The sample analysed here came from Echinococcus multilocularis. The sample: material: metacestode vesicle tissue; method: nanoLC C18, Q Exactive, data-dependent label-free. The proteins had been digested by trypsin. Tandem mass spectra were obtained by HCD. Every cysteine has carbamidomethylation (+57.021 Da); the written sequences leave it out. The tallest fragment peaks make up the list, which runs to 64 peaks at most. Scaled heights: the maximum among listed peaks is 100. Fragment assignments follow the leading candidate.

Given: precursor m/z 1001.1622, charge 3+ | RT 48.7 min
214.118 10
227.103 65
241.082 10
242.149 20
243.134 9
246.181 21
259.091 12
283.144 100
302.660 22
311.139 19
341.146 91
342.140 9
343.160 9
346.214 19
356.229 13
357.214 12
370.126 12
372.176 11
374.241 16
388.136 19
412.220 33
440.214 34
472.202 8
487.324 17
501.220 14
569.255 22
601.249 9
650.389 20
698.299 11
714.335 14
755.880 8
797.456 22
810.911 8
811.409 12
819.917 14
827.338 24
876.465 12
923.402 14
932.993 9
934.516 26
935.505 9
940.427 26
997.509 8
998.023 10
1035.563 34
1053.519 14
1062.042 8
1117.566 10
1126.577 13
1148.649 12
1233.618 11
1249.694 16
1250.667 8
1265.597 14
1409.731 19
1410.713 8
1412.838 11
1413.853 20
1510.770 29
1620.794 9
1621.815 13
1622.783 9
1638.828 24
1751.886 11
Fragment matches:
246.18: y2 +VK
374.24: y3 +Q
487.32: y4 +L
650.39: y5 +Y
797.46: y6 +F
934.52: y7 +H
1035.56: y8 +T
1148.65: y9 +I
1249.69: y10 +T
1409.73: y11 +C
1510.77: y12 +T
755.88: y12++
1638.83: y13 +Q
819.92: y13++
1751.89: y14 +I
876.47: y14++
932.99: y15++ +L
997.51: y16++ +E
1062.04: y17++ +E
1126.58: y18++ +E
311.14: b2 +FY
356.23: y3-H2O
357.21: y3-NH3
1620.79: y13-H2O
1621.82: y13-NH3
810.91: y13-H2O++
811.41: y13-NH3++
1053.52: y17-NH3++
1117.57: y18-H2O++
283.14: a2
214.12: internal NV
227.10: internal PE
241.08: internal EE-H2O
242.15: internal IQ
243.13: internal EL
259.09: internal EE
341.15: internal PEN
343.16: internal ENV
370.13: internal EEE-H2O
372.18: internal EEL
388.14: internal EEE
440.21: internal PENV
472.20: internal ENVE
501.22: internal EEEL
569.26: internal PENVE
698.30: internal PENVEE
Sequences that fit:
1. FYPENVEEELIQTCTITHFYLQVK | 99%
Modifications: only the fixed ones | Molecular formula: C138H205N31O42S | Theoretical neutral mass: 3000.4579 Da | Error: +2.3 ppm | Cleavages seen: 18 of 23 | Source protein: Antigen II/3 (elp, Q05768) | Location: 89-112 | Species: Echinococcus multilocularis | Precursor neutral mass: 3000.465 Da | Order not shown by the fragments: F1-Y2, P3-V6, V23-K24